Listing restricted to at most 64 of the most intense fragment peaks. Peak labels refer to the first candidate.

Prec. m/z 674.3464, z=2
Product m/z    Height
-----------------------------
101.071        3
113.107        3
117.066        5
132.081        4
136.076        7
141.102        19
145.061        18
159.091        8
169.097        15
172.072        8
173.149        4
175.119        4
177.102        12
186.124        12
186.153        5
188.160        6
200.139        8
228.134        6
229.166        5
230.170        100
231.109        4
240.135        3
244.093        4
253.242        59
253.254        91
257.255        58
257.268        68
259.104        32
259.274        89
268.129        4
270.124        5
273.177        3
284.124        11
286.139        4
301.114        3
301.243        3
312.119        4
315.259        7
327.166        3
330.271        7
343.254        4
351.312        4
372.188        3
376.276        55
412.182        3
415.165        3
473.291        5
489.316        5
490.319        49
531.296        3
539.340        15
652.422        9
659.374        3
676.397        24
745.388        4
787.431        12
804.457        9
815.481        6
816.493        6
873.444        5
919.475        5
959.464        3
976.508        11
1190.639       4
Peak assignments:
- imm(Q), 101.071
- a2, 117.066
- b2, 145.061
- imm(W), 159.091
- cleaved tag, 230.170
- a3, 231.109
- b3, 259.104
- int LGD, 286.139
- int GDQ, 301.114
- b4, 372.188
- y1, 376.276
- b5-NH3, 412.182
- y2-NH3, 473.291
- y2, 490.319
- y3-NH3, 659.374
- y3, 676.397
- y4-NH3, 787.431
- y4, 804.457
- y6, 976.508
Possible sequences: {"SGNLGDQWNK(+229.16)": "99%"}
Modifications: a TMT 6/10/11-plex tag on K10 | Molecular formula: C55[13C]4H91N16[15N]O19 | Error: +0.1 ppm | Matched intensity: 36% | Bonds covered: 7 of 9 | Residues the ladder does not order: S1-G2, G5-D6

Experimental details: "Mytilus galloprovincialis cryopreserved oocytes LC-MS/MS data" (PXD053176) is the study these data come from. The sample originates from Mytilus galloprovincialis. Recorded for this sample: material: oocytes; multiplexed conditions: seawater control, DMSO 1.5 M, ethylene glycol 1.5 M, each cryoprotectant with flash freezing or monitored slow freezing; fraction: 3. The proteins underwent trypsin digestion. Data were collected on LTQ Orbitrap Elite.